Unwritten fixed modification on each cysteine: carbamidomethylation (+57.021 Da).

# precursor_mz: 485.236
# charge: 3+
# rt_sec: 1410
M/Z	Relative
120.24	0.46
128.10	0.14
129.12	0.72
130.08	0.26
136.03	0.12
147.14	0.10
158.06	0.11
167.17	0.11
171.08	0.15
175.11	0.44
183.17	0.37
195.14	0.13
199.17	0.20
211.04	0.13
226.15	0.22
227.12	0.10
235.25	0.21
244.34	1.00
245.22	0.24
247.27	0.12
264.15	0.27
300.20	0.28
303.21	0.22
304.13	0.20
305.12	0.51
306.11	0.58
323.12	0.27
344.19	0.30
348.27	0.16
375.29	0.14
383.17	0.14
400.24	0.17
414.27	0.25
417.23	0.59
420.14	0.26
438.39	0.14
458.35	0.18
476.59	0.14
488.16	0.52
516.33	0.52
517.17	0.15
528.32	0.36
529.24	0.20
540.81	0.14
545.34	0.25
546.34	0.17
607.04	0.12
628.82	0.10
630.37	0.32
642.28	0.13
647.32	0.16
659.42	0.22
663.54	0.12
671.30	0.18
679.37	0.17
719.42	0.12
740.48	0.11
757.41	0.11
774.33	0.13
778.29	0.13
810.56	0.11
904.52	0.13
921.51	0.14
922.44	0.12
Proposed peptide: QGHPIFDNQNQR [near certain]
Matched intensity: 31%; Bond coverage: 10 of 11; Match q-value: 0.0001; From protein: catalase (MSMEI_6071, I7GAC8); Protein positions: 22-33; Protein's organism: Mycolicibacterium smegmatis; Neutral mass: 1452.686 Da
Annotation: 120.24 is F immonium, 158.06 is a2 or y1-NH3, 175.11 is y1, 303.21 is y2, 305.12 is b3-H2O, 306.11 is b3-NH3, 323.12 is b3, 400.24 is y3-NH3, 417.23 is y3, 420.14 is b4, 545.34 is y4, 642.28 is y5-NH3, 659.42 is y5, 663.54 is y11++, 774.33 is y6, 921.51 is y7

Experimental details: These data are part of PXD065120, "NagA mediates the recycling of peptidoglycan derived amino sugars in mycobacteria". Source species: Mycolicibacterium smegmatis. Whole-cell proteomics of Mycobacterium smegmatis wild type and a nagA deletion mutant grown in 7H9 medium to mid-exponential phase. The study asks how loss of the GlcNAc-6-P deacetylase NagA changes cell wall related protein abundance. Sample conditions: material: whole cells; medium: Middlebrook 7H9; time: mid-exponential phase (OD600 0.8); genotype: wild type. The peptides result from digestion with trypsin. The instrument used was Orbitrap Fusion. Expect fragment mass errors of up to 0.5 m/z.